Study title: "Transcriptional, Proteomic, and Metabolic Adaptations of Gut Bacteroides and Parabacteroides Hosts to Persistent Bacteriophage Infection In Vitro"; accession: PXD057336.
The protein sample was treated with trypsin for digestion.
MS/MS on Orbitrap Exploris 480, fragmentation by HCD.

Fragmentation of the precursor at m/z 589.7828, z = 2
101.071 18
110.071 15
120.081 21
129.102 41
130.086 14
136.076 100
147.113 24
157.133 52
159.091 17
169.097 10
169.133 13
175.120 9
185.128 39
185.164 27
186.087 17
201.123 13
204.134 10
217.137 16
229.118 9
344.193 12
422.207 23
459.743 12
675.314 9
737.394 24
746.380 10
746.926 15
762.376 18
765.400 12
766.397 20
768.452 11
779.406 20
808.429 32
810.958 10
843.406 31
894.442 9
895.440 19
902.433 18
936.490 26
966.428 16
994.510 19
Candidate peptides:
* ATYPAYFM[Oxidation]AK, 0.90
Modified residues: oxidation on M8
Elemental formula: C56H79N11O15S
Precursor mass error: +2.8 ppm
Backbone bonds with an ion: 3 of 9
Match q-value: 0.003
Source protein: Phosphoglucosamine mutase (glmM, A0A414LFX6)
Location: 372-381
Precursor neutral mass: 1177.551 Da
Residues whose order the peaks leave open: A1-Y3, P4-A5, Y6-A9
Ion assignments: 120.081 (imm F), 129.102 (y1-H2O), 130.086 (y1-NH3), 136.076 (imm Y), 147.113 (y1), 201.123 (y2-NH3), 422.207 (y7 2+), 675.314 (y5), 779.406 (y7-CH4SO), 843.406 (y7)